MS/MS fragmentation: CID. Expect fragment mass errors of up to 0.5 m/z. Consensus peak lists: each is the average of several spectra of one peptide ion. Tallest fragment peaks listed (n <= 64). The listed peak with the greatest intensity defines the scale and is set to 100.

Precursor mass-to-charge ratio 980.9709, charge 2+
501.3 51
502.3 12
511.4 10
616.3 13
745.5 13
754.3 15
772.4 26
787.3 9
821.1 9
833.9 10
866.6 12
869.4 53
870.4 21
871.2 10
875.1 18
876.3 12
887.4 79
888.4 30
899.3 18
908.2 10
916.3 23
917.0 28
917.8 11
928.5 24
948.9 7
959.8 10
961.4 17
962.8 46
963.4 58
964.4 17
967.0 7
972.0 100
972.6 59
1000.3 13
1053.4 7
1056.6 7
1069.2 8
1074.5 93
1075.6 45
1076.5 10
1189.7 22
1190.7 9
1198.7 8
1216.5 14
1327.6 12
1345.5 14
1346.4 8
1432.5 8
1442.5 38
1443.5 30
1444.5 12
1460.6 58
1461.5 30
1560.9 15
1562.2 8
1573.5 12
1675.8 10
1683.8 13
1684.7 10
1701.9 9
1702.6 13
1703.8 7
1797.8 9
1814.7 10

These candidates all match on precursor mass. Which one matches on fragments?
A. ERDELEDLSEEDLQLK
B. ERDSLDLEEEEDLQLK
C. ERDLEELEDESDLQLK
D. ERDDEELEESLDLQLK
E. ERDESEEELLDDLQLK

Best fit: A

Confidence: 0.99
Peak assignments: 972.0 prec-H2O(2+), 1074.5 y9, 887.4 b7, 1460.6 b12, 869.4 b7-H2O, 501.3 y4, 1075.6 y9 13C, 1442.5 b12-H2O, 1461.5 b12 13C, 888.4 b7 13C, 1443.5 b12-H2O 13C, 772.4 b6, 1189.7 y10, 961.4 y8, 1560.9 y13, 754.3 b6-H2O, 1216.5 b10, 1345.5 b11, 1000.3 b8, 1683.8 b14-H2O, 745.5 y6, 616.3 y5, 1327.6 b11-H2O, 1573.5 b13, 1675.8 y14, 1814.7 b15, 1190.7 y10 13C, 1797.8 b15-NH3, 1701.9 b14, 1346.4 b11 13C, 1432.5 a12, 1056.6 y9-H2O